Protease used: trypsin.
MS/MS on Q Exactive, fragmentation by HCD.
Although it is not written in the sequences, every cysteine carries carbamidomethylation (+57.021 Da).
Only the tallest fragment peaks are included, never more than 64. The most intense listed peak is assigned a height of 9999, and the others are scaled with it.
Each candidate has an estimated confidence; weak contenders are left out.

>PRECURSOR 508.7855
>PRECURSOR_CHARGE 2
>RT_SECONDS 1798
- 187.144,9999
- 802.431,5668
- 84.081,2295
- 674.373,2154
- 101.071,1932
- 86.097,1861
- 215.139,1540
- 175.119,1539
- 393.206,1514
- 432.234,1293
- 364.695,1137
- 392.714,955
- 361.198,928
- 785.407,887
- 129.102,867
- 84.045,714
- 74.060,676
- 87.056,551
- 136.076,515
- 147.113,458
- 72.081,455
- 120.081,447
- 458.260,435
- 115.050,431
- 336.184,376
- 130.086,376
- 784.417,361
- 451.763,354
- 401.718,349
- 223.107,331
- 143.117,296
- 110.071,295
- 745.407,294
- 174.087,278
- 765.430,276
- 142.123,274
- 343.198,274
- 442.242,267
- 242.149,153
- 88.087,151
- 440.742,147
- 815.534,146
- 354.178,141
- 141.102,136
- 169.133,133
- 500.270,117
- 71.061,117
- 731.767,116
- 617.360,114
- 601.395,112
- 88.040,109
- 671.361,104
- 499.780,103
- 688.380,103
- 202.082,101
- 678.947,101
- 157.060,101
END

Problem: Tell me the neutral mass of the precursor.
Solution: Result 1015.556 Da; calc: (m/z − 1.00728) × 2.

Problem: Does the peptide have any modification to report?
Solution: Reportable modification: yes; a diglycine remnant of ubiquitin on K4.

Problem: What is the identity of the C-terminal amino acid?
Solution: It is arginine (R).

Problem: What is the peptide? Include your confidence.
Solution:
- TIQK[GG]AWR - 99%

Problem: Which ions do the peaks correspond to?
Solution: a1 (74.060); immonium Q-NH3 (84.045); immonium L/I (86.097); immonium Q (101.071); y1 (175.119); a2 (187.144); b2 (215.139); int. IQ (242.149); b3 (343.198); y2 (361.198); y5-NH3++ (393.206); y5++ (401.718); y3 (432.234); int. QK[GG]A (442.242); y6++ (458.260); p-H2O++ (499.780); p-NH3++ (500.270); y4 (674.373); y5-NH3 (785.407); y5 (802.431)